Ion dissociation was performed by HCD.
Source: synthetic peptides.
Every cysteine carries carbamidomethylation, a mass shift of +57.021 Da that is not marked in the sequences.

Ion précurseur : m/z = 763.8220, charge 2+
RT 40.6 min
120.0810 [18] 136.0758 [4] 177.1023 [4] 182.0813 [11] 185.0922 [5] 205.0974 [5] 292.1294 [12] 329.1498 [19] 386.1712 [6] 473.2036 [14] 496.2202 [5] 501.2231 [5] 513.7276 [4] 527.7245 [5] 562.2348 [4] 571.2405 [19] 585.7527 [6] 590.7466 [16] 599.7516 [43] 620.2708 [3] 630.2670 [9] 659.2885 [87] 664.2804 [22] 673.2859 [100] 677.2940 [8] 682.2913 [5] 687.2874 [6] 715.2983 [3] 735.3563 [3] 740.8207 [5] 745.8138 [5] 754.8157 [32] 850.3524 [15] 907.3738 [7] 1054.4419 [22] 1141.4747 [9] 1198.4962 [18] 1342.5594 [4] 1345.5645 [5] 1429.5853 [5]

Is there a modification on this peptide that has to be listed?
No, nothing to report.

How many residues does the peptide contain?
Residues: 13.

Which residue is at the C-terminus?
Tyrosine [Y].

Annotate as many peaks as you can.
y1 182.0813, y2 329.1498, y3 386.1712, y4 473.2036, y5 620.2708, y6 677.2940, y11 1342.5594, y12 1429.5853, y12++ 715.2983, b2 185.0922, b4 501.2231, b5 630.2670, b6 687.2874, b7 850.3524, b8 907.3738, b9 1054.4419, b9++ 527.7245, b10 1141.4747, b10++ 571.2405, b11 1198.4962, b11++ 599.7516, b12 1345.5645, b12++ 673.2859, y6-H2O 659.2885, b10-H2O++ 562.2348, b11-H2O++ 590.7466, b12-H2O++ 664.2804, p-H2O++ 754.8157, GF-CO internal 177.1023, GF internal 205.0974, GFS internal 292.1294, imm(F) 120.0810, imm(Y) 136.0758

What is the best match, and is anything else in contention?
PSCREGYGFSGFY
Certainty: 99%
Runners-up: none found

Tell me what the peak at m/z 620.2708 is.
m/z 620.2708 is assigned as y5, that is, the last 5 residues (FSGFY), charge 1+.

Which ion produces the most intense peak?
m/z 673.2859 corresponds to b12++, i.e. the first 12 residues (PSCREGYGFSGF), charge 2+.

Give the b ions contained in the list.
b2, b4, b5, b6, b7, b8, b9, b10, b11 and b12.

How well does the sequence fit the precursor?
The error is -0.1 ppm, given a calculated m/z of 763.8221.